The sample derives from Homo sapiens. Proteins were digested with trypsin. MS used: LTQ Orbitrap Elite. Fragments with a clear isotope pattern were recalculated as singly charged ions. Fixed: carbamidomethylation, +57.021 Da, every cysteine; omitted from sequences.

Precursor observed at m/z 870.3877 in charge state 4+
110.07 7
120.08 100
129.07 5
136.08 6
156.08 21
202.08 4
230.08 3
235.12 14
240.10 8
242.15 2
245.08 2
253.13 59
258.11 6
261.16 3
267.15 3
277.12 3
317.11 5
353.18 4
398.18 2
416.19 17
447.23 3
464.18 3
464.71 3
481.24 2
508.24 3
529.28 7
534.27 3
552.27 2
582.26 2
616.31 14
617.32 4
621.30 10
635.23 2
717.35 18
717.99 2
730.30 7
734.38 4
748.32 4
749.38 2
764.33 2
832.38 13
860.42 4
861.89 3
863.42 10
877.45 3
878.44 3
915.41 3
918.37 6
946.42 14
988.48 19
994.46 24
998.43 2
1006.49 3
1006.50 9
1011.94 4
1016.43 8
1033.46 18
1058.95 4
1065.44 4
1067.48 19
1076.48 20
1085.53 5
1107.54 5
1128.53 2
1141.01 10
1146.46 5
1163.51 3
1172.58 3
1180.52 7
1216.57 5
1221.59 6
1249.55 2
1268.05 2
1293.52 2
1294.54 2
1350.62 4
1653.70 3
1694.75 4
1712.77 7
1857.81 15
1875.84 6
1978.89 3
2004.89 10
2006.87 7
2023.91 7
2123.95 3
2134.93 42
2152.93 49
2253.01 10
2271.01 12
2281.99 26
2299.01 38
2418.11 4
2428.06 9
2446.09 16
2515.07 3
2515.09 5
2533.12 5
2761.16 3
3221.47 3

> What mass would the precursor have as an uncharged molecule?
That works out to 3477.522 Da: (m/z − 1.00728) × 4.

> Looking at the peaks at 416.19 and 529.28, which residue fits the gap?
Difference 113.09, in line with leucine or isoleucine (L/I) (residue mass 113.08).

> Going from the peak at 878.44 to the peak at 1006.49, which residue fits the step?
The match is glutamine (Q): gap 128.05, residue mass 128.06.

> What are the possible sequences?
EQLQEHLQPMPEHDYFEFFSNDTSLYPH
Probability: 99%

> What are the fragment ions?
110.07	immonium H
120.08	immonium F
136.08	immonium Y
156.08	y1
202.08	internal SN
230.08	internal ND
235.12	y2-H2O
240.10	b2-H2O
242.15	internal QL
253.13	y2
258.11	b2
277.12	internal FE
317.11	internal SND
353.18	b3-H2O
398.18	y3-H2O
416.19	y3
464.18	internal FSND
464.71	y8-H2O^2
481.24	b4-H2O
529.28	y4
552.27	b9^2
582.26	y10-NH3^2
616.31	y5
717.35	y6
717.99	b17^3
748.32	b6-NH3
832.38	y7
860.42	b7-H2O
878.44	b7
946.42	y8
988.48	b8-H2O
1006.49	b8
1011.94	b16^2
1016.43	y9-NH3
1033.46	y9
1065.44	y17-H2O^2
1067.48	b17-H2O^2
1076.48	b17^2
1085.53	b9-H2O
1141.01	b18-H2O^2
1163.51	y10-NH3
1180.52	y10
1216.57	b10-H2O
1653.70	b27-NH3^2
1694.75	b14-H2O
1712.77	b14
1857.81	b15-H2O
1875.84	b15
2004.89	b16-H2O
2134.93	b17-NH3
2271.01	a18
2281.99	b18-NH3
2299.01	b18
2428.06	b19-H2O
2446.09	b19
2515.09	b20-H2O
2533.12	b20
3221.47	y26